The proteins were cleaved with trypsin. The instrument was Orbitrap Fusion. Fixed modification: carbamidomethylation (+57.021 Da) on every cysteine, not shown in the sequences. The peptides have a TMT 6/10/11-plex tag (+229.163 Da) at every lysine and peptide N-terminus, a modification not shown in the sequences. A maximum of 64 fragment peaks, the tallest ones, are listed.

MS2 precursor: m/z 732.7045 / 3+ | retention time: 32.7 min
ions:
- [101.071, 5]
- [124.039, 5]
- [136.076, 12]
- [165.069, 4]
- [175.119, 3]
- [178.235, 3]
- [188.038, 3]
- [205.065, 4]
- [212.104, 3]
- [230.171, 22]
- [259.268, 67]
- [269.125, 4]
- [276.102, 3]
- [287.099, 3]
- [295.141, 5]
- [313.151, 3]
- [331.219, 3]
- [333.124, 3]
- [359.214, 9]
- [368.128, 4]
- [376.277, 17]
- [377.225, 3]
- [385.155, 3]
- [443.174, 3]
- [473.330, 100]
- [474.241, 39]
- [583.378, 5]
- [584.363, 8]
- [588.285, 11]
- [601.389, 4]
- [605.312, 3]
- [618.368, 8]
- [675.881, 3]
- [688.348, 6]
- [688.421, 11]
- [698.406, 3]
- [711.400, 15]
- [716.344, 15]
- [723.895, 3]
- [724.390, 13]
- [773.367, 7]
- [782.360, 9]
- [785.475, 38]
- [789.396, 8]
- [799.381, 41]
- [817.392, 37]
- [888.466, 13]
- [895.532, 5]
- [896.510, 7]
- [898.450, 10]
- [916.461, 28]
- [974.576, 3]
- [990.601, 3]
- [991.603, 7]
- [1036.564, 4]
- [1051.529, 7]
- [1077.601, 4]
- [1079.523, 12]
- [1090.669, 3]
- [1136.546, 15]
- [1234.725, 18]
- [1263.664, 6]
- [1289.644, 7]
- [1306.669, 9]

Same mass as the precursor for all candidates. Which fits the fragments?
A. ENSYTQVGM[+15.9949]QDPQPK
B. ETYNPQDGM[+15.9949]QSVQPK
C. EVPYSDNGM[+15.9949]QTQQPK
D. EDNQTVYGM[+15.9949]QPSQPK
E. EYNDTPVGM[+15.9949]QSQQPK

Answer: D (EDNQTVYGM[+15.9949]QPSQPK).

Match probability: 99%
Peak labels: {"101.071": "immonium Q", "136.076": "immonium Y", "205.065": "int. GM[+15.9949]", "230.171": "cleaved tag", "276.102": "int. M[+15.9949]Q", "295.141": "int. QPS-H2O", "313.151": "int. QPS", "331.219": "a_1", "333.124": "int. GM[+15.9949]Q", "359.214": "b_1", "368.128": "int. YGM[+15.9949]", "376.277": "y_1", "473.330": "y_2", "474.241": "b_2", "583.378": "y_3-H2O", "584.363": "y_3-NH3", "588.285": "b_3", "601.389": "y_3", "688.348": "a_4", "688.421": "y_4", "716.344": "b_4", "785.475": "y_5", "789.396": "a_5", "799.381": "b_5-H2O", "817.392": "b_5", "888.466": "a_6", "896.510": "y_6-NH3", "898.450": "b_6-H2O", "916.461": "b_6", "1051.529": "a_7", "1079.523": "b_7", "1136.546": "b_8"}